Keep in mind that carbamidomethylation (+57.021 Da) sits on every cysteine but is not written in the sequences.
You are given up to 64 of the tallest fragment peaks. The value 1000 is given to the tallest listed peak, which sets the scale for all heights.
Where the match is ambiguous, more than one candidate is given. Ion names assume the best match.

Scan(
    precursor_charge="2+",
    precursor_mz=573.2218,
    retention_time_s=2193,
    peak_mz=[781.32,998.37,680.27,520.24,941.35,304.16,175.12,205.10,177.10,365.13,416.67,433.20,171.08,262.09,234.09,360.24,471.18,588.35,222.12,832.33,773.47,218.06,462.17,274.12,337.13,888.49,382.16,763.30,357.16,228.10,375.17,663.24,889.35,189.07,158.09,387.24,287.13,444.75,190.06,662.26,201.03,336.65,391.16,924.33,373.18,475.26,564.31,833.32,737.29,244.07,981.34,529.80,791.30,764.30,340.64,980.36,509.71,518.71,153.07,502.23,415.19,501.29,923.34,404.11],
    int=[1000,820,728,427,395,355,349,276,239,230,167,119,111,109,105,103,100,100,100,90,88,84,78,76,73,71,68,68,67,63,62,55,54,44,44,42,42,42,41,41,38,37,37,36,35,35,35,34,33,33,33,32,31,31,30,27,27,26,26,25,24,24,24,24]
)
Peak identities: 781.32: y6 | 998.37: y8 | 680.27: y5 | 520.24: y4 | 941.35: y7 | 304.16: y2 | 175.12: y1 | 205.10: b2 | 177.10: a2 | 365.13: b3 | 433.20: y3 | 262.09: internal-CT | 234.09: internal-CT-CO | 471.18: y7++ | 218.06: internal-GC | 462.17: y7-H2O++ | 337.13: a3 | 382.16: y6-H2O++ | 763.30: y6-H2O | 663.24: y5-NH3 | 158.09: y1-NH3 | 287.13: y2-NH3 | 190.06: internal-GC-CO | 662.26: y5-H2O | 391.16: y6++ | 244.07: internal-CT-H2O | 981.34: y8-NH3 | 340.64: y5++ | 980.36: y8-H2O | 502.23: y4-H2O | 415.19: y3-H2O | 923.34: y7-H2O
Likeliest peptide: FGCTCSEER
Posterior probability: 0.99
Modifications: only the fixed ones
Calculated mass: 1144.4277 Da
Intensity explained: 77%
Protein's organism: Ruegeria pomeroyi
Neutral mass: 1144.429 Da
Order not fixed by the main ion series: none
Likely interfering peptide: SGLDGKLDGKR (2+, m/z 573.32): 360.24: y3 | 373.18: b4 | 475.26: y4 | 588.35: y5 | 773.47: y7 | 888.49: y8

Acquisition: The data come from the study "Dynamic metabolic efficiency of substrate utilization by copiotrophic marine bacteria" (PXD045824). The study's record names Alteromonas macleodii and Ruegeria pomeroyi DSS-3. The protease used was trypsin. Tandem mass spectra were obtained on Orbitrap Fusion.